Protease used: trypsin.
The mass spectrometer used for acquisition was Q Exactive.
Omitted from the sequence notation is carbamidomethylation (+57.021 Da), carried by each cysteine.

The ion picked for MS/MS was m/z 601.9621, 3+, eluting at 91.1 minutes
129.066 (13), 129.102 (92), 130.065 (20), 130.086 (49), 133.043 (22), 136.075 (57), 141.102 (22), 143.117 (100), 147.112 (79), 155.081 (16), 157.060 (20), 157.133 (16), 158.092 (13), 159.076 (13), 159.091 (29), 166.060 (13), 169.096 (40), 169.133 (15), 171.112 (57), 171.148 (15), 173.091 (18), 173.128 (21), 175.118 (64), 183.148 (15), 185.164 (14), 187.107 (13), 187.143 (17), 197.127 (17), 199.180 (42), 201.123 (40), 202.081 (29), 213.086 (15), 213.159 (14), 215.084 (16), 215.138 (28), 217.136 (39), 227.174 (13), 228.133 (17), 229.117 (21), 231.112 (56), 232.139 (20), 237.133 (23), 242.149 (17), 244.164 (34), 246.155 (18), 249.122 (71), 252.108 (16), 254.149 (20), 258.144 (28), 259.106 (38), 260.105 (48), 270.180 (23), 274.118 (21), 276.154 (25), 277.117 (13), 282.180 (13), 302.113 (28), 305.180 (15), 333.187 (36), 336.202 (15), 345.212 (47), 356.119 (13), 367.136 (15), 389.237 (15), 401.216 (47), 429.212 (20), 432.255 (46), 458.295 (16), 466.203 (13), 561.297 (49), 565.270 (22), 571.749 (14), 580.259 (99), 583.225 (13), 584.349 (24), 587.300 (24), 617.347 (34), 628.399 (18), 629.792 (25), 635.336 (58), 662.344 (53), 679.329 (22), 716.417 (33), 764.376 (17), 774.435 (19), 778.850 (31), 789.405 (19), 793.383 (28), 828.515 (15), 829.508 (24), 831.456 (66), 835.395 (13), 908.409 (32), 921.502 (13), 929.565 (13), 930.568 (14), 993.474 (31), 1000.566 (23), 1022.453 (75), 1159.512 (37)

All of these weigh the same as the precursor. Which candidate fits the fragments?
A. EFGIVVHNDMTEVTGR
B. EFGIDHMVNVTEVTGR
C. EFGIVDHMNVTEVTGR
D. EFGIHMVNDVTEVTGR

Choice A (EFGIVVHNDMTEVTGR). Compare the matched b and y ions: 15 for A, 9 for B, 10 for C and 9 for D.

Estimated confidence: 0.99
Peak labels:
y_1-NH3 158.092
y_1 175.118
y_2 232.139
a_2 249.122
internal VTG 258.144
b_2-H2O 259.106
internal GIV 270.180
b_2 277.117
y_3 333.187
internal VVH 336.202
internal HND 367.136
b_4-H2O 429.212
y_4 432.255
internal VHND 466.203
y_5 561.297
y_10-NH3(2+) 571.749
y_10(2+) 580.259
y_11(2+) 629.792
y_6 662.344
y_12(2+) 679.329
y_14(2+) 764.376
y_7 793.383
y_8 908.409
b_9-H2O 993.474
y_9 1022.453
y_10 1159.512